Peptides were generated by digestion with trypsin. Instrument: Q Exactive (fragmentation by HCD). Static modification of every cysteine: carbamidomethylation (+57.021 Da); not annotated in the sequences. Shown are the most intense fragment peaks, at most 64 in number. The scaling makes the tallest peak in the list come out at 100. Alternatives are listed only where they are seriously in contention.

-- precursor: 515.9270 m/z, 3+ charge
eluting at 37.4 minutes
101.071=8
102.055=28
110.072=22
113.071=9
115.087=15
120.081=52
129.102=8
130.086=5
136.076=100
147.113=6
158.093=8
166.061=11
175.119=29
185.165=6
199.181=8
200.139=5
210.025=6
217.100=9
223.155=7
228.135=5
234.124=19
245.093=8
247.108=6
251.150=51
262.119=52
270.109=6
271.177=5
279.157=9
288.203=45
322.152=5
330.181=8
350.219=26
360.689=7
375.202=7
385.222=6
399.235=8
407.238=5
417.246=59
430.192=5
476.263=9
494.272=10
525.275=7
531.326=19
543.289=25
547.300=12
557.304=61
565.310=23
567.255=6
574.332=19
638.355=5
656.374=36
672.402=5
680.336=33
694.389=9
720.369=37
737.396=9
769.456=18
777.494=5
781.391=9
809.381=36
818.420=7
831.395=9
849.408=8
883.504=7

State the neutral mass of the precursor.
Evaluating 3 × (m/z − 1.00728) gives 1544.759 Da.

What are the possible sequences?
LHVGSADEYR(+0.98)ELR
Match confidence: strong, 90%
Other contenders: -

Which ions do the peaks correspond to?
E immonium = 102.055 | H immonium = 110.072 | Y immonium = 136.076 | y1-NH3 = 158.093 | y1 = 175.119 | a2 = 223.155 | b2 = 251.150 | y2-NH3 = 271.177 | y4-NH3(2+) = 279.157 | y2 = 288.203 | b3 = 350.219 | y5-NH3(2+) = 360.689 | y3-H2O = 399.235 | b4 = 407.238 | y3 = 417.246 | b5-H2O = 476.263 | b5 = 494.272 | b6-H2O = 547.300 | y4-NH3 = 557.304 | b6 = 565.310 | y4 = 574.332 | b7 = 680.336 | y5-NH3 = 720.369 | y5 = 737.396 | b8 = 809.381 | y6-NH3 = 849.408